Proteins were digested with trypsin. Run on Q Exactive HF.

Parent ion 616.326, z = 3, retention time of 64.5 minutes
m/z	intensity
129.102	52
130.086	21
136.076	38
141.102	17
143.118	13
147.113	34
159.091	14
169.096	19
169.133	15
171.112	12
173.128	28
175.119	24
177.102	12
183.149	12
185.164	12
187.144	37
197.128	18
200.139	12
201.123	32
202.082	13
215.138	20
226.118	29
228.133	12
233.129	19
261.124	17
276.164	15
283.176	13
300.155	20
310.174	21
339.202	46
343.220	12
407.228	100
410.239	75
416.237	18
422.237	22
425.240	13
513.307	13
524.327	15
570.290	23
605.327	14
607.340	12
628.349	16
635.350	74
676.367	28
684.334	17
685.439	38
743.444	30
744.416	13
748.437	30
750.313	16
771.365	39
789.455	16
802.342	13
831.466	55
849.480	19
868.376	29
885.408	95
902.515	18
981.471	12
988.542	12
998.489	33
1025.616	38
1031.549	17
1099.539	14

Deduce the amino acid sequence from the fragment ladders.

With a charge of 3+, the precursor at m/z 616.326 amounts to 1845.956 Da as a neutral molecule.

Reading from the C-terminal end, the y series starts at water plus a proton (19.018):
y1 147.113: +128.095 = K
y2 310.174: +163.061 = Y
y3 407.228: +97.054 = P
y4 570.290: +163.062 = Y
y5 684.334: +114.044 = N
y6 771.365: +87.031 = S
y7 885.408: +114.043 = N
y8 998.489: +113.081 = L/I
y9 1099.539: +101.050 = T
MH+ minus the last y ion: 747.42 = a gap (residues unknown)

b ions, from the N-terminus, starting at a proton (1.007):
b2 169.096: +168.089 = tentatively A + P, order unknown
b4 410.239: +241.143 = tentatively L/I + Q, order unknown
b6 635.350: +225.111 = tentatively P + Q, order unknown
b7 748.437: +113.087 = L/I
b8 849.480: +101.043 = T

From these steps alone: [168.089 Da][241.143 Da][225.111 Da]LTLNSNYPYK. L is written for L/I.

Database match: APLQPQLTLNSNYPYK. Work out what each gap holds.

168.089 = AP (calculated 168.090)
241.143 = LQ (calculated 241.143)
225.111 = PQ (calculated 225.111)
The peptide's calculated mass is 1845.962 Da.

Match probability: 0.99
Peak annotations:
129.102 → y1-H2O
130.086 → y1-NH3
136.076 → imm Y
141.102 → a2
147.113 → y1
169.096 → b2
187.144 → int LT-CO
197.128 → int LT-H2O
200.139 → int LN-CO
202.082 → int NS
215.138 → int LT
226.118 → int QP
228.133 → int LN
233.129 → int YP-CO
261.124 → int YP
310.174 → y2
339.202 → int PLQ
407.228 → y3
410.239 → b4
570.290 → y4
635.350 → b6
684.334 → y5
748.437 → b7
771.365 → y6
831.466 → b8-H2O
849.480 → b8
868.376 → y7-NH3
885.408 → y7
981.471 → y8-NH3
998.489 → y8
1099.539 → y9